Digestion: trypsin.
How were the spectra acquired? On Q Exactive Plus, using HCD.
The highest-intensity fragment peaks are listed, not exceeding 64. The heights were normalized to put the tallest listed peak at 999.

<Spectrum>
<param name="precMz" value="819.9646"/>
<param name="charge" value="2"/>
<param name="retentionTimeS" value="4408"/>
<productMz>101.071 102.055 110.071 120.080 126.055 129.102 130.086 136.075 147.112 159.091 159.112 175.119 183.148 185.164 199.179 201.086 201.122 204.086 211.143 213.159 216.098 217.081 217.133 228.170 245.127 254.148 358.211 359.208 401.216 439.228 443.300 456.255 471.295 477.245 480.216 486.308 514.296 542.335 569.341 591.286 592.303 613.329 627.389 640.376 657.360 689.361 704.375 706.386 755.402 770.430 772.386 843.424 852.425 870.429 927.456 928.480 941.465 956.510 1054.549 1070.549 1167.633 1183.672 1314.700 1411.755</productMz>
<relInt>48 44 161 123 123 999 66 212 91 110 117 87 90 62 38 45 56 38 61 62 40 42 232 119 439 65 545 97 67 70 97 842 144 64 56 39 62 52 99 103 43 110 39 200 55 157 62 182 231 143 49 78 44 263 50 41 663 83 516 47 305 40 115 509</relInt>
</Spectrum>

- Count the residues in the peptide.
  Number of residues: 15.

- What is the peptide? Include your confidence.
  #1 VKPFLIADDALPPSR 99%

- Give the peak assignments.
  120.080	imm F
175.119	y1
211.143	b2-NH3
217.133	int(PF-CO)
228.170	b2
245.127	int(PF)
358.211	int(PFL)
439.228	y4-NH3
456.255	y4
471.295	int(PFLI)
486.308	int(KPFL)
542.335	int(PFLIA)
569.341	y5
640.376	y6
657.360	int(PFLIAD)
706.386	y13^2
755.402	y7
770.430	y14^2
852.425	y8-H2O
870.429	y8
941.465	y9
1054.549	y10
1167.633	y11
1183.672	b11
1314.700	y12
1411.755	y13

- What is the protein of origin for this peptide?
  Succinate dehydrogenase iron-sulfur subunit (VC_2088, Q9KQB2), residues 115 to 129.

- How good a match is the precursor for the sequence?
  Theoretical m/z = 819.9643, thus error = +0.3 ppm.

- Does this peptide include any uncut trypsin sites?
  None were missed.